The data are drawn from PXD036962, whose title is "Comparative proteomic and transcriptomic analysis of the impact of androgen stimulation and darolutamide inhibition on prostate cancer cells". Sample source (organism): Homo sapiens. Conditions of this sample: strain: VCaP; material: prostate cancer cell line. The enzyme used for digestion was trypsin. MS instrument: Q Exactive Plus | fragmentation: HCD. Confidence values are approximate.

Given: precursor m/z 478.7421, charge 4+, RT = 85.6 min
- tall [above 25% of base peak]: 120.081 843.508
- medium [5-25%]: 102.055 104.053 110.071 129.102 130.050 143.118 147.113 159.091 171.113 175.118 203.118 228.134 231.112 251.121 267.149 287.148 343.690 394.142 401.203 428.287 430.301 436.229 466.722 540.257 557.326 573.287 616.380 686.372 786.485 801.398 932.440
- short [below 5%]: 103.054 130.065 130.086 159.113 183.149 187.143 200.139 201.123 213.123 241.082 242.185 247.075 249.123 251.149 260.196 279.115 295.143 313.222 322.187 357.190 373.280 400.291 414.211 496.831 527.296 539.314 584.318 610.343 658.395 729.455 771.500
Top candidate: KLSVEEFFMDLHNFR
Assignment confidence: 99%
Modified residues: none; Formula: C88H130N22O24S; Monoisotopic mass: 1910.9349 Da; Precursor error: +2.3 ppm; Explained intensity: 60%; Bonds covered: 11 of 14; Protein's organism: Homo sapiens; Order taken from the database: K1-L2, S3-V4, D10-L11
Assignments:
| m/z | ion |
|---|---|
| 102.055 | immonium E |
| 104.053 | immonium M |
| 110.071 | immonium H |
| 120.081 | immonium F |
| 175.118 | y1+ |
| 201.123 | int(LS) |
| 242.185 | b2+ |
| 247.075 | int(MD) |
| 251.121 | int(FM-CO) |
| 251.149 | int(LH) |
| 267.149 | int(FF-CO) |
| 279.115 | int(FM) |
| 287.148 | y4++ |
| 295.143 | int(FF) |
| 322.187 | y2+ |
| 343.690 | b6++ |
| 394.142 | int(FMD) |
| 400.291 | a4+ |
| 401.203 | y6++ |
| 428.287 | b4+ |
| 436.229 | y3+ |
| 466.722 | y7++ |
| 539.314 | b5-H2O+ |
| 540.257 | y8++ |
| 557.326 | b5+ |
| 573.287 | y4+ |
| 686.372 | b6+ |
| 801.398 | y6+ |
| 932.440 | y7+ |